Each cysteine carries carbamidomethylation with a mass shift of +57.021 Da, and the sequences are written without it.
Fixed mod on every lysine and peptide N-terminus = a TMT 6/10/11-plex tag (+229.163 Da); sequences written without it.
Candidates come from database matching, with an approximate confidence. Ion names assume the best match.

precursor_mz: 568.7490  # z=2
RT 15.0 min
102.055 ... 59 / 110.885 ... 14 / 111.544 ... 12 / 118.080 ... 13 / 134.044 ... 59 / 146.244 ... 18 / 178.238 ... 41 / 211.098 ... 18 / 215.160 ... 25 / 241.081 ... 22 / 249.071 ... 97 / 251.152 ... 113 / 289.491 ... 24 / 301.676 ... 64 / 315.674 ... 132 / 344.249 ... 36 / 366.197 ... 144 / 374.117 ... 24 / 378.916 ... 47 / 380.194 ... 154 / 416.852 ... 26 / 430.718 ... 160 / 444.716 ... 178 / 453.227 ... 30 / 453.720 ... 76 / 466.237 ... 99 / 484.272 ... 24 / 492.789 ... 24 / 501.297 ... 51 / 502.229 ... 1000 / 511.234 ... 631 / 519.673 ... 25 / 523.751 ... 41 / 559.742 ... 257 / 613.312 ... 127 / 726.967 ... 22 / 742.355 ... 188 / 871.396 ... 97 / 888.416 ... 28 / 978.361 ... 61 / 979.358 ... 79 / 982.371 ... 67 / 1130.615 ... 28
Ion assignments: 134.044 = y1 +D; 249.071 = y2 +D; 501.297 = b2 +RD; 380.194 = b4++ +EE; 888.416 = b5 +E; 444.716 = b5++; 502.229 = b6++ +D; 484.272 = b2-NH3; 613.312 = b3-NH3; 742.355 = b4-NH3; 871.396 = b5-NH3; 559.742 = p-H2O++; 374.117 = internal DEE; 102.055 = Imm-E
What it could be:
#1 RDEEEDD: 0.85
Modified residues: only the fixed ones; Elemental formula: C41[13C]4H70N11[15N]O22; Mass error: +0.2 ppm; Bonds covered: 4 of 6; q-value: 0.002; Measured neutral mass: 1135.483 Da; Residues whose order the peaks leave open: R1-D2

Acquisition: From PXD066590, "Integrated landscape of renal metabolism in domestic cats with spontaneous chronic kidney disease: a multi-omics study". The sample is from Felis catus. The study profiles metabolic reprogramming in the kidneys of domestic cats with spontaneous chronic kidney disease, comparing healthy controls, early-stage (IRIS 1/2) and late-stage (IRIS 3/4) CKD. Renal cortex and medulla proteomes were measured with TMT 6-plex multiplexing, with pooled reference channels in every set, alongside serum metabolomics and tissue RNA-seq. The sample: material: kidney cortex. Protein cleavage by trypsin. Note that the instrument was Orbitrap Fusion Lumos.